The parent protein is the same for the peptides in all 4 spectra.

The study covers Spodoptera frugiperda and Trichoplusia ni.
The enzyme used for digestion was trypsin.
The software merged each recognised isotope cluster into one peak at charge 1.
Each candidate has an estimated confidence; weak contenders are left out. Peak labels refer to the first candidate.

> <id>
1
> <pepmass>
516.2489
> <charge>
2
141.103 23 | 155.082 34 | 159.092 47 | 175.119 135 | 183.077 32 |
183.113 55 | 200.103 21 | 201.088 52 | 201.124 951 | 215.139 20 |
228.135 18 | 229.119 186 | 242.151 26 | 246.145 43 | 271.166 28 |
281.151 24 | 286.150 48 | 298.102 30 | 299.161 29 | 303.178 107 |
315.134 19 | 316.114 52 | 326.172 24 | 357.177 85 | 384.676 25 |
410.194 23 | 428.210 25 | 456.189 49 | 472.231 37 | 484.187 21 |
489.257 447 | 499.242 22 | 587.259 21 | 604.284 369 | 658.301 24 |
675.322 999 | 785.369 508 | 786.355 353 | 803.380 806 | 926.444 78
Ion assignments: {"y1 +R": 175.119, "y2 +Q": 303.178, "y3 +W": 489.257, "y4 +D": 604.284, "y5 +A": 675.322, "y6 +Q": 803.380, "b2 +DL": 229.119, "b3 +Q": 357.177, "b4 +A": 428.210, "y2-NH3": 286.150, "y3-NH3": 472.231, "y4-NH3": 587.259, "y5-NH3": 658.301, "y6-H2O": 785.369, "y6-NH3": 786.355, "a2": 201.124, "int(QA)": 200.103, "int(LQ)": 242.151, "Imm-W": 159.092}
Proposed peptide: DLQADWQR, high, 99%

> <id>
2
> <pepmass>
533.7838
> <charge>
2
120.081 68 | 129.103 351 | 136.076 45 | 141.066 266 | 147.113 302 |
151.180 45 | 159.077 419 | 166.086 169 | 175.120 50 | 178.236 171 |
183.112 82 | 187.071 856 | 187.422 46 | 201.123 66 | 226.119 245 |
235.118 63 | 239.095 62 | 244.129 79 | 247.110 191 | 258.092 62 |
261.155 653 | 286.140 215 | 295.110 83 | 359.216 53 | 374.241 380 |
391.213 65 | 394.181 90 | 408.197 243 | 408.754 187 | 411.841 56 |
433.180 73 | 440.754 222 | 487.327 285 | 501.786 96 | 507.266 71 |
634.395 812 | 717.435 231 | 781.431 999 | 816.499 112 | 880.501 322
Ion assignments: {"y1 +K": 147.113, "y2 +N": 261.155, "y3 +I": 374.241, "y4 +L": 487.327, "y5 +F": 634.395, "y6 +M[Oxidation]": 781.431, "y6++": 391.213, "y7 +V": 880.501, "y7++": 440.754, "b2 +GE": 187.071, "b3 +V": 286.140, "b4 +M[Oxidation]": 433.180, "y1-H2O": 129.103, "y2-NH3": 244.129, "y6-CH4SO": 717.435, "y7-CH4SO": 816.499, "y7-CH4SO++": 408.754, "a2": 159.077, "precursor-CH4SO++": 501.786, "int(VM[Oxidation])": 247.110, "int(M[Oxidation]F)": 295.110, "int(VM[Oxidation]F)": 394.181, "int(M[Oxidation]FL)": 408.197, "int(VM[Oxidation]FL)": 507.266, "Imm-F": 120.081}
Proposed peptide: GEVM[Oxidation]FLINK, high, 99%

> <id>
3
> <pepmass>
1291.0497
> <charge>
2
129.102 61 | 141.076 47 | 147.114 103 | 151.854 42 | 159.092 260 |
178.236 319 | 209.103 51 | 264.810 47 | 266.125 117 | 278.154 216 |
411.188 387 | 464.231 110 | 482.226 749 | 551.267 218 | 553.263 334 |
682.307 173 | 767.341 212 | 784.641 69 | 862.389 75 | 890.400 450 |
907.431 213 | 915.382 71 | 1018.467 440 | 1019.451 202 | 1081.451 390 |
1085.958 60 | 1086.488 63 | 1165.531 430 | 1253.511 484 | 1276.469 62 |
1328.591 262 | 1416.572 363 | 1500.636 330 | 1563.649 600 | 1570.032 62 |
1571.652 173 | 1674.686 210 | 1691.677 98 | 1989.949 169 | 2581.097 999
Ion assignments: {"y1 +K": 147.114, "y2 +M": 278.154, "y3 +W": 464.231, "y4 +S": 551.267, "y6 +SE": 767.341, "y9 +ANE": 1081.451, "y11 +GD": 1253.511, "y12 +Y": 1416.572, "y13 +F": 1563.649, "y14 +Q": 1691.677, "y19++": 1085.958, "b4": 411.188, "b5 +A": 482.226, "b6 +A": 553.263, "b7 +E": 682.307, "b9 +AH": 890.400, "b10 +Q": 1018.467, "b11 +F": 1165.531, "b12 +Y": 1328.591, "b14 +GD": 1500.636, "b15 +A": 1571.652, "y1-H2O": 129.102, "y14-NH3": 1674.686, "precursor": 2581.097, "int(AH)": 209.103, "int(HQ)": 266.125, "Imm-W": 159.092}
Proposed peptide: [Gln->pyro-Glu]-QLADAAEAHQFYGDANESESWMK, high, 99%

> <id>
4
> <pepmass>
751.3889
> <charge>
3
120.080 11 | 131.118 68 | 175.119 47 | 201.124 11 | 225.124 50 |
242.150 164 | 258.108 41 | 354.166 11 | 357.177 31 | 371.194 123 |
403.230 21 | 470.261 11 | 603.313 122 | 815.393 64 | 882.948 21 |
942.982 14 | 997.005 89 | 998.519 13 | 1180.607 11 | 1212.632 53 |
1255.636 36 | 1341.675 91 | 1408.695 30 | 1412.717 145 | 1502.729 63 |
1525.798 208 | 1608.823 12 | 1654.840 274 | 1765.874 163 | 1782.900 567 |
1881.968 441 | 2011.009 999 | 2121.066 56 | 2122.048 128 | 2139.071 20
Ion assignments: {"y1 +R": 175.119, "y3 +VE": 403.230, "y5 +AE": 603.313, "y7 +PD": 815.393, "y10 +QLR": 1212.632, "y11 +E": 1341.675, "y12 +A": 1412.717, "y13 +L": 1525.798, "y14 +E": 1654.840, "y15 +Q": 1782.900, "y16 +V": 1881.968, "y17 +E": 2011.009, "y18 +Q": 2139.071, "b2 +LQ": 242.150, "b3 +E": 371.194, "b4 +V": 470.261, "y15-NH3": 1765.874, "y15-H2O++": 882.948, "y17-H2O++": 997.005, "y18-H2O": 2121.066, "y18-NH3": 2122.048, "b2-NH3": 225.124, "b3-NH3": 354.166, "int(QE)": 258.108, "int(QEV)": 357.177}
Proposed peptide: LQEVQELAEQLRPDAEVER, high, 99%

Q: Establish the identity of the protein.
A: Spectrin beta chain, non-erythrocytic 1 isoform X1 (LOC113507246, A0A7E5WZP3, Trichoplusia ni).